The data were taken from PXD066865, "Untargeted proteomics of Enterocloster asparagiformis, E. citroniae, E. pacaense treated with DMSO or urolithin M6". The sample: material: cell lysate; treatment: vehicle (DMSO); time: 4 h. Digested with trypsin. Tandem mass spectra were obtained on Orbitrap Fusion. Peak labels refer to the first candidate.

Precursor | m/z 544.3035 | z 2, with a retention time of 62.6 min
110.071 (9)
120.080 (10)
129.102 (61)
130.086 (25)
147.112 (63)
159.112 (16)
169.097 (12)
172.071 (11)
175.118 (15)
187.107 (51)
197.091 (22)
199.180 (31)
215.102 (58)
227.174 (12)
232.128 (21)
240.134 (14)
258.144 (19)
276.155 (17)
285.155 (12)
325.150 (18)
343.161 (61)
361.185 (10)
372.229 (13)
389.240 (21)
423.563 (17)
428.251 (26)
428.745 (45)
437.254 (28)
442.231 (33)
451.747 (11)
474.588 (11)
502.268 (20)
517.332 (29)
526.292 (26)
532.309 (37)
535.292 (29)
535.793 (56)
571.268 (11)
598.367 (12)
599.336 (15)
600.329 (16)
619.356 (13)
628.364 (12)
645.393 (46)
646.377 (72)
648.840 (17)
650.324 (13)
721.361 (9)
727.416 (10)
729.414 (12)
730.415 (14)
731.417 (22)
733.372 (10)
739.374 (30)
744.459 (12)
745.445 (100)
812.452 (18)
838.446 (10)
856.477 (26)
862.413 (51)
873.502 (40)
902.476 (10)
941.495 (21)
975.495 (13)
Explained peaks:
129.102 y1-H2O
130.086 y1-NH3
147.112 y1
187.107 a2
197.091 b2-H2O
215.102 b2
258.144 y2-H2O
276.155 y2
325.150 b3-H2O
343.161 b3
389.240 y3
428.251 y7-H2O²⁺
428.745 y7-NH3²⁺
437.254 y7²⁺
442.231 b4
517.332 y4
535.292 parent-H2O²⁺
535.793 parent-NH3²⁺
571.268 b5
628.364 y5-H2O
646.377 y5
745.445 y6
812.452 b7
856.477 y7-NH3
873.502 y7
941.495 b8
Sequences that fit:
* [Formyl]-SVQVEKLEK: 0.55
* S[Formyl]VQVEKLEK: 0.35
* something else: 0.10
Neutral mass: 1086.592 Da